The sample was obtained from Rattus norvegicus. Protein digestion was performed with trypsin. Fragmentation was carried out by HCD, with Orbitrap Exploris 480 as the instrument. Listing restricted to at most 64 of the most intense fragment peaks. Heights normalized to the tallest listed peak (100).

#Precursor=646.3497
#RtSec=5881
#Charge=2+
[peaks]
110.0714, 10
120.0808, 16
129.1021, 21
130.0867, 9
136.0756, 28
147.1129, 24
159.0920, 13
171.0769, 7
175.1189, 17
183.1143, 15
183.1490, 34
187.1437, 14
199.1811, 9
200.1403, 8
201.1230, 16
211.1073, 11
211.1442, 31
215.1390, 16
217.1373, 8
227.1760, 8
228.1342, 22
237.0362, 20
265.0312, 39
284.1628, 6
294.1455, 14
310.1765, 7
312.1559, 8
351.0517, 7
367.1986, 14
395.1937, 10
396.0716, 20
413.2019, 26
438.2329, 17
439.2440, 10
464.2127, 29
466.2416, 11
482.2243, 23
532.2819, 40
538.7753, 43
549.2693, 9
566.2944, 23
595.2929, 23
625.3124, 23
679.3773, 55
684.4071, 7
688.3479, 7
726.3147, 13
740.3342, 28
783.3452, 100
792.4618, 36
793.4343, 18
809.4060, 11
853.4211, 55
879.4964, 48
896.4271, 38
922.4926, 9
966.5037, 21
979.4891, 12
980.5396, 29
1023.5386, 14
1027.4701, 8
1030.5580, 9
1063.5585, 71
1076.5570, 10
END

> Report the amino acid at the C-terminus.
It is lysine (K).

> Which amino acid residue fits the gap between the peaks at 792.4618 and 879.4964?
Taking the difference yields 87.0346, in agreement with serine (S), residue mass 87.0320.

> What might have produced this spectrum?
[-17.0265]-QTVTSLLQAGYK, fairly high

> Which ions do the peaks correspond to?
147.11	y1
310.18	y2
367.20	y3
438.23	y4
566.29	y5
679.38	y6
792.46	y7
879.50	y8
980.54	y9
312.16	b3
413.20	b4
129.10	y1-H2O
130.09	y1-NH3
549.27	y5-NH3
294.15	b3-H2O
395.19	b4-H2O
482.22	b5-H2O
284.16	a3
136.08	imm(Y)
Probable second peptide in the scan: DC[+45.9877]MLGMEFSGR (2+, m/z 646.25): y1 175.12, b2 265.03, b3 396.07, y4 466.24, y7 783.35, y8 896.43, y9 1027.47